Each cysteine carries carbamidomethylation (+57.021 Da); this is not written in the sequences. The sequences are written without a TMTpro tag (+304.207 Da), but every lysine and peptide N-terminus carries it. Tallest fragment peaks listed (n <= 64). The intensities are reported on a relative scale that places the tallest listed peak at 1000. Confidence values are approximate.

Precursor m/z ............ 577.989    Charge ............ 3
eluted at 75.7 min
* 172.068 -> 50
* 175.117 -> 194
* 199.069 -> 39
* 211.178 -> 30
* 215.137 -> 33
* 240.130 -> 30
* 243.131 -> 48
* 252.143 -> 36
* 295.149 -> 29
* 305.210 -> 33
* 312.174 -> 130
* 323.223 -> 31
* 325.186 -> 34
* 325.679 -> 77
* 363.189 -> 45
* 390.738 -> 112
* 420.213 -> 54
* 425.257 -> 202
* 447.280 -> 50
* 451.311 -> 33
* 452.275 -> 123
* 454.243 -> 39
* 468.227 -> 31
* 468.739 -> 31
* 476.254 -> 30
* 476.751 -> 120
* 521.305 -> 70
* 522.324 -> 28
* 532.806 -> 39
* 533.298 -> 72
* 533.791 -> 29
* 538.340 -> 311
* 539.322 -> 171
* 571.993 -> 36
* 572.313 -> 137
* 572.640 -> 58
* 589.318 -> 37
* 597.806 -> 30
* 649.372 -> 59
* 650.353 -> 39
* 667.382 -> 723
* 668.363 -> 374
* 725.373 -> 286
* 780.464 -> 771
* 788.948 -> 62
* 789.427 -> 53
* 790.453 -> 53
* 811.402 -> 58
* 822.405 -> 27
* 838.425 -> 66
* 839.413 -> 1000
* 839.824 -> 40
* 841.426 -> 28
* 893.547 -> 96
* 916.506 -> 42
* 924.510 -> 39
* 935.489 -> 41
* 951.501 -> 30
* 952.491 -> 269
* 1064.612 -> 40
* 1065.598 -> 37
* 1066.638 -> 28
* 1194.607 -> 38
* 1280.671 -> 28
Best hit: FSEGNILELLHR
Probability: 0.99
PTMs: only the fixed ones | Calculated monoisotopic mass: 1730.9640 Da | Intensity explained: 71% | Backbone bonds with an ion: 10 of 11 | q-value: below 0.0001 | Stretches of unproven order: S2-E3
Explained peaks:
175.117: y1
215.137: int LE-CO
243.131: int LE
295.149: y2-NH3
305.210: cleaved tag
312.174: y2
325.186: y5-H2O++
325.679: y5-NH3++
390.738: y6++
425.257: y3
447.280: y7++
452.275: b1
521.305: b2-H2O
532.806: y9++
538.340: y4
571.993: prec-H2O+++
572.313: prec-NH3+++
649.372: y5-H2O
667.382: y5
725.373: b4
780.464: y6
839.413: b5
893.547: y7
952.491: b6
1064.612: y9
1194.607: b8
1280.671: y11

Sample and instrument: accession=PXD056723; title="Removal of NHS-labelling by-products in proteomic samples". Species listed for the study: Homo sapiens and Bos taurus. Sample conditions: strain: Expi293; material: cell line tryptic peptides; treatment: Tris quench. The digestion used trypsin. Instrument: Orbitrap Ascend, HCD.